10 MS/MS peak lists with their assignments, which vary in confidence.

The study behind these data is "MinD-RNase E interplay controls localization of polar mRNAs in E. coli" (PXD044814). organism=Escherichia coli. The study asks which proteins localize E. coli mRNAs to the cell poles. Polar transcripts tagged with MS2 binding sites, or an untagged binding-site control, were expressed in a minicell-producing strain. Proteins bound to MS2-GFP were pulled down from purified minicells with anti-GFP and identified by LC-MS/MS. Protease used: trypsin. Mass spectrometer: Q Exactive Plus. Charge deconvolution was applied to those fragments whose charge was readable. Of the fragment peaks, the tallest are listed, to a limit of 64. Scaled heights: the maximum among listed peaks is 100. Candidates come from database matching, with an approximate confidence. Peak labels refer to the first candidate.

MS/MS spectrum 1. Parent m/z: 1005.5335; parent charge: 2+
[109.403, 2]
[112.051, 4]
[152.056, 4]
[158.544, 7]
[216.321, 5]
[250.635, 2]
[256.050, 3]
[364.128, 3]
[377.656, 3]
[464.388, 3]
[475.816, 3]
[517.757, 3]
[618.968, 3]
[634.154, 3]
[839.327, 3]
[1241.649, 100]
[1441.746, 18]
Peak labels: 1241.649 = y12 | 1441.746 = y14
Peptide call: LNGGQVSLPGTLDATSINPR (60%); else something else (40%)
Precursor neutral mass: 2009.052 Da

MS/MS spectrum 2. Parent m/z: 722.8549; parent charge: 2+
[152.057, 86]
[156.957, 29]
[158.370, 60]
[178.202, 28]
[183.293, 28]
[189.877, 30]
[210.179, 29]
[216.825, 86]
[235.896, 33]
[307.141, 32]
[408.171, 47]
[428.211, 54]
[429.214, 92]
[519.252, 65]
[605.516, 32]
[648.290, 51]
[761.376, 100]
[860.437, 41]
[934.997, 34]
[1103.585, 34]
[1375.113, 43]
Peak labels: 519.252 = y5 | 648.290 = y6 | 761.376 = y7 | 860.437 = y8
Peptide call: INDNQVIEGAESR (90%)
Elemental formula: C58H97N19O24
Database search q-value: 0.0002
Source protein: 2,3,4,5-tetrahydropyridine-2,6-dicarboxylate N-succinyltransferase (dapD, Q8X8Y7)
Species: Escherichia coli
Precursor neutral mass: 1443.695 Da

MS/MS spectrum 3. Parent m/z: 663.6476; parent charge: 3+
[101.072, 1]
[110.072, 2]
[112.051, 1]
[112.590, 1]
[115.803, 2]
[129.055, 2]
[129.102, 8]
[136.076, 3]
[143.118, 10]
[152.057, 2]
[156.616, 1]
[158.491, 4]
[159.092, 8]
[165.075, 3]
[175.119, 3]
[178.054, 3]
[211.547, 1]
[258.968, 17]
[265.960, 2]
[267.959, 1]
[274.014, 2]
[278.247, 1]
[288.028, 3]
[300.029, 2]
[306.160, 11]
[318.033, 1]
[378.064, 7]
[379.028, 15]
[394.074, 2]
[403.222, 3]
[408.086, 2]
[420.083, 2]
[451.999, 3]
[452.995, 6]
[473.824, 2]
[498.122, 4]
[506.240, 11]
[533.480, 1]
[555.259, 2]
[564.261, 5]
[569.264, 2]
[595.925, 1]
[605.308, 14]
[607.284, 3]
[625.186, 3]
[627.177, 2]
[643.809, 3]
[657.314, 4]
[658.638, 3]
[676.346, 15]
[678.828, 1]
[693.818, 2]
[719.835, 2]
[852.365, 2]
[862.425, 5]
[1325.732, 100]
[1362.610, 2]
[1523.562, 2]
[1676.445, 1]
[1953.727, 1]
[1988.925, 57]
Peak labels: 175.119 = y1 | 306.160 = y2 | 506.240 = y4 | 605.308 = y5 | 676.346 = y6 | 862.425 = y7 | 564.261 = b10++ | 555.259 = b10-H2O++ | 143.118 = a2 | 1988.925 = p | 110.072 = imm H | 159.092 = imm W
Peptide call: GLNHEFKEGDWAVAEMR (90%)
Elemental formula: C87H129N25O27S
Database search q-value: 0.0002
Source protein: Exoribonuclease 2 (rnb, Q8X7D6)
Species: Escherichia coli
Precursor neutral mass: 1987.921 Da

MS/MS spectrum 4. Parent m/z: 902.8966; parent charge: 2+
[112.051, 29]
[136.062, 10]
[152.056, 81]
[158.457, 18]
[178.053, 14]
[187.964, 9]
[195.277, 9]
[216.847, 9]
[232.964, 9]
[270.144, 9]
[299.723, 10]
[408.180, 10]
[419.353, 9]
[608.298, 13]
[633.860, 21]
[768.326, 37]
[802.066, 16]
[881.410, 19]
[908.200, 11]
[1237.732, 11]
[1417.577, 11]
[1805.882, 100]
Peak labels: 608.298 = y6 | 768.326 = y7 | 881.410 = y8 | 270.144 = b3-H2O
Peptide call: SSITDC[Carbamidomethyl]M[Oxidation]IIC[Carbamidomethyl]TGTSSR (60%); else something else (40%)
Precursor neutral mass: 1803.779 Da

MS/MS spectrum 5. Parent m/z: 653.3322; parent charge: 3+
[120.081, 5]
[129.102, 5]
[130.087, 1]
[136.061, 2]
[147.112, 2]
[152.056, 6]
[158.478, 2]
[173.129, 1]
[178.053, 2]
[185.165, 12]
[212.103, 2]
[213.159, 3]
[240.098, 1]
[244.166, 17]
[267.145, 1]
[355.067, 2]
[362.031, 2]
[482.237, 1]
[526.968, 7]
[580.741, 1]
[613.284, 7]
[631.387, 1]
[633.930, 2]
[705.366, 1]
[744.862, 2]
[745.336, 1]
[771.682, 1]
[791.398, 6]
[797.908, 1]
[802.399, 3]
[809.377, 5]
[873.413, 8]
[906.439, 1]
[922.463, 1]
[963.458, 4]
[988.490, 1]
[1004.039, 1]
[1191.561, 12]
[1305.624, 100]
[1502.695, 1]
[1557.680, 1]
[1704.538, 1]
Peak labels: 147.112 = y1 | 244.166 = y2 | 988.490 = y9 | 744.862 = y14++ | 873.413 = y16++ | 213.159 = b2 | 906.439 = b17++ | 129.102 = y1-H2O | 130.087 = y1-NH3 | 791.398 = b15-H2O++ | 185.165 = a2
Peptide call: VIEQGNVMVLGGDMRDPK (90%)
Elemental formula: C82H140N24O27S2
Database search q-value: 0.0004
Source protein: Ribosome-associated ATPase (rbbA, P37624)
Species: Escherichia coli
Precursor neutral mass: 1956.975 Da

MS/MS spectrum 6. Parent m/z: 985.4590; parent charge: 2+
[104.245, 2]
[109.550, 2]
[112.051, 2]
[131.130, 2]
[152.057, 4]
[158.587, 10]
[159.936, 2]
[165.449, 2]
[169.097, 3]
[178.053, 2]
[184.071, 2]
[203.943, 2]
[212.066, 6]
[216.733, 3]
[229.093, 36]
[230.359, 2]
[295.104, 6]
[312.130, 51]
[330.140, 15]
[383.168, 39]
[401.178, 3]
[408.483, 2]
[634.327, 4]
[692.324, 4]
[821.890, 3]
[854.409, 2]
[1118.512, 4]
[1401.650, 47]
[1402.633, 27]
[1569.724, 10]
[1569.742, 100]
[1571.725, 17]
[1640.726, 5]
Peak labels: 854.409 = y7 | 1118.512 = y9 | 1401.650 = y11 | 1569.742 = y13 | 229.093 = b2 | 330.140 = b3 | 401.178 = b4 | 692.324 = y11-H2O++ | 212.066 = b2-NH3 | 312.130 = b3-H2O | 383.168 = b4-H2O | 169.097 = AP internal
Peptide call: NNTAPAPWTYDNIAYMK (90%)
Elemental formula: C89H128N22O27S
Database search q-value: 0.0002
Source protein: Leucine--tRNA ligase (leuS, Q8XBN8)
Species: Escherichia coli
Precursor neutral mass: 1968.903 Da

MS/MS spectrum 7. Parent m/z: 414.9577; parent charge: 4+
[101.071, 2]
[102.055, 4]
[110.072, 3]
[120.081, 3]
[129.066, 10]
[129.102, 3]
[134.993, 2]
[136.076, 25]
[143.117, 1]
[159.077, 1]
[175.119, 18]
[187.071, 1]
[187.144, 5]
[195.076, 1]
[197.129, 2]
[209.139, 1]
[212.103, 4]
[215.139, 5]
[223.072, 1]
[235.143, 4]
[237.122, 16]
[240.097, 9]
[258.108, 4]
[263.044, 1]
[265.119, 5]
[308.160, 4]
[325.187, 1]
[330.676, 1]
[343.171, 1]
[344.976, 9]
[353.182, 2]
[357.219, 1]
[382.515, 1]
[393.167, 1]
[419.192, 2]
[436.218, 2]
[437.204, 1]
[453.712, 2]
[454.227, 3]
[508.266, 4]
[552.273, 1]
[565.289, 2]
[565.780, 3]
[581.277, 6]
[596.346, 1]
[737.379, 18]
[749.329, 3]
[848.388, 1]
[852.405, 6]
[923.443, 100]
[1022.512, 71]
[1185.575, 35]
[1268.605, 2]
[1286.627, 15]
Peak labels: 175.119 = y1 | 581.277 = y5 | 737.379 = y6 | 852.405 = y7 | 923.443 = y8 | 1022.512 = y9 | 1185.575 = y10 | 1286.627 = y11 | 258.108 = b2 | 453.712 = y8-NH3++ | 1268.605 = y11-H2O | 240.097 = b2-H2O | 353.182 = b3-H2O | 454.227 = b4-H2O | 102.055 = a1 | 159.077 = AD-CO internal | 187.071 = AD internal | 187.144 = IT-CO internal | 197.129 = IT-H2O internal | 215.139 = IT internal | 237.122 = TY-CO internal | 265.119 = TY internal | 343.171 = ADR internal | 101.071 = imm Q | 110.072 = imm H | 136.076 = imm Y
Peptide call: EQITYVADRPGHDR (99%)
Elemental formula: C70H109N23O24
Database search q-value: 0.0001
Source protein: dTDP-glucose 4,6-dehydratase 1 (rfbB, P37759)
Species: Escherichia coli
Precursor neutral mass: 1655.802 Da

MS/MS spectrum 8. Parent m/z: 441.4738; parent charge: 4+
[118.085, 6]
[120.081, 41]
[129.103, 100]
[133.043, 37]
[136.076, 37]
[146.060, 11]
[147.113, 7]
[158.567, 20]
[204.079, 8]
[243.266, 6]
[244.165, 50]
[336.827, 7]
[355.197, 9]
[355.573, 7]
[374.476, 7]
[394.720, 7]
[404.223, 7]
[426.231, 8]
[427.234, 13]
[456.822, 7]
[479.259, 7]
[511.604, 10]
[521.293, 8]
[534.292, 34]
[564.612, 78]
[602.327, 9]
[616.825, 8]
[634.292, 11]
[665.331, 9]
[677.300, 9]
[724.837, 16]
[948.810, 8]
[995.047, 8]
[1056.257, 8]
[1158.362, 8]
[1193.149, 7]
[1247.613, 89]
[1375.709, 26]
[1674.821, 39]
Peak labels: 147.113 = y1 | 244.165 = y2 | 1247.613 = y11 | 1375.709 = y12 | 564.612 = y15+++ | 534.292 = b11++ | 129.103 = y1-H2O | 355.197 = y3-H2O | 1674.821 = y15-NH3 | 204.079 = a2 | 133.043 = imm C(cam) | 136.076 = imm Y
Peptide call: AC[Carbamidomethyl]GVKGIRPGAYC[Carbamidomethyl]EPK (90%)
Elemental formula: C75H123N23O22S2
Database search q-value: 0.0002
Source protein: Aconitate hydratase B (acnB, P36683)
Species: Escherichia coli
Precursor neutral mass: 1761.866 Da

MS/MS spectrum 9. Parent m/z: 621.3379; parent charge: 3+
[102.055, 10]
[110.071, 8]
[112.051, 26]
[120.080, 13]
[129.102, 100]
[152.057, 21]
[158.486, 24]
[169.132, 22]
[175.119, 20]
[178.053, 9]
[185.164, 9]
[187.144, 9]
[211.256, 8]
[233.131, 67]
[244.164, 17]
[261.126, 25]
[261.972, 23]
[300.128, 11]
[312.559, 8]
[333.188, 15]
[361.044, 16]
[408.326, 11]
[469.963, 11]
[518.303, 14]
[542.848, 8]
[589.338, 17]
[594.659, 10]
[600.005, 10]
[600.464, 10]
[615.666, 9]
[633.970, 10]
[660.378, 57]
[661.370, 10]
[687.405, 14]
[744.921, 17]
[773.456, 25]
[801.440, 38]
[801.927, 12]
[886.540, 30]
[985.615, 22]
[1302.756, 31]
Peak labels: 175.119 = y1 | 333.188 = y3 | 518.303 = y5 | 589.338 = y6 | 660.378 = y7 | 773.456 = y8 | 886.540 = y9 | 985.615 = y10 | 542.848 = y11++ | 1302.756 = y13 | 687.405 = y14++ | 801.440 = y16++ | 261.126 = b2 | 233.131 = a2 | 600.005 = p-CH4SO+++ | 615.666 = p-NH3+++ | 300.128 = NNA internal
Peptide call: M[Oxidation]LNNAMSVVILAAGKGTR (99%)
Elemental formula: C78H140N24O24S2
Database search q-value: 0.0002
Source protein: Bifunctional protein GlmU (glmU, P0ACC8)
Species: Escherichia coli
Precursor neutral mass: 1860.992 Da

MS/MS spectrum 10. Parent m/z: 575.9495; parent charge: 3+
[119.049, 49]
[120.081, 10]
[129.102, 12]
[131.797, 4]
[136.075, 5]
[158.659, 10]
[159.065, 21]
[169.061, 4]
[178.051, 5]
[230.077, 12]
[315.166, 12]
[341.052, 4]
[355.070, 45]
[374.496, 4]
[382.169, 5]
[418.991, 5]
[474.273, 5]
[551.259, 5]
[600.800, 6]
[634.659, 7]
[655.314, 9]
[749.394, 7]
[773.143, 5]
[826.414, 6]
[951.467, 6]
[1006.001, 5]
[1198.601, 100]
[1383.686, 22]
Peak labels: 551.259 = y4 | 826.414 = y6 | 1198.601 = y9 | 1383.686 = y11 | 230.077 = b3 | 655.314 = y10-NH3++ | 382.169 = b5-H2O | 120.081 = imm F
Peptide call: GGDLGQPFQFKNFRD (90%)
Elemental formula: C78H112N22O23
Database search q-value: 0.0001
Source protein: Nucleotide-binding protein YajQ (yajQ, P0A8E9)
Species: Escherichia coli
Precursor neutral mass: 1724.827 Da